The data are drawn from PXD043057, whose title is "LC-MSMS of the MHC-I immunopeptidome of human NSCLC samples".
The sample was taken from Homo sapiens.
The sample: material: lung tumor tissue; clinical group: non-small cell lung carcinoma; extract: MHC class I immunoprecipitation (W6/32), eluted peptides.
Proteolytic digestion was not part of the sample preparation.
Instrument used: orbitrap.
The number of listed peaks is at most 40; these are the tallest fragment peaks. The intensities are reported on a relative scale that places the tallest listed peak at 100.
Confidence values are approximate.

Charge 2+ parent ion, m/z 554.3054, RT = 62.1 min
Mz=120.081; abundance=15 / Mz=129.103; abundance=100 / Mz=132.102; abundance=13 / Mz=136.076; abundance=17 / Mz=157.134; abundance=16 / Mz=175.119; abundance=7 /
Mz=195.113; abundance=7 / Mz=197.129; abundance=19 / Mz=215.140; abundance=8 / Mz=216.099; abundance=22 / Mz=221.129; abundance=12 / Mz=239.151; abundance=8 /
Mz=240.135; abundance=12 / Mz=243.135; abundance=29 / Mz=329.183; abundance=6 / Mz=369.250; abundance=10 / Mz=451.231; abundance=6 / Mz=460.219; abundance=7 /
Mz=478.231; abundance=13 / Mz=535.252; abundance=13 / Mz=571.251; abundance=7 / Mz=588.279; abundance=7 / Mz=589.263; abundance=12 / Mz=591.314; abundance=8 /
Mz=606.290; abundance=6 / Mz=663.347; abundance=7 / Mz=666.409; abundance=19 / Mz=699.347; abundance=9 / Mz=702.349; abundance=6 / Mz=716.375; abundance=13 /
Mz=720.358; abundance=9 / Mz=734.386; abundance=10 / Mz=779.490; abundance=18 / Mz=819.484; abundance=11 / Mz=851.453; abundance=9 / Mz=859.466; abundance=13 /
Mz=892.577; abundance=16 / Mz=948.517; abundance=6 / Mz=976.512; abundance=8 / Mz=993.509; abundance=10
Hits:
1. KQYDKALEI (prob. 0.99)
Modifications: none | Molecular formula: C50H82N12O16 | Calculated mass: 1106.5972 Da | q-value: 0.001 | From protein: General transcription factor 3C polypeptide 3 (GTF3C3, Q9Y5Q9) | Residues: 340-348 | Organism: Homo sapiens
Fragment annotation: y1+ 132.102 | Imm-Y 136.076 | b2-H2O+ 239.151 | b2-NH3+ 240.135 | y2-H2O+ 243.135 | int(YDKA) 478.231 | b4+ 535.252 | b5+ 663.347 | b6-H2O+ 716.375 | b6+ 734.386 | y7+ 851.453 | a8+ 948.517 | b8+ 976.512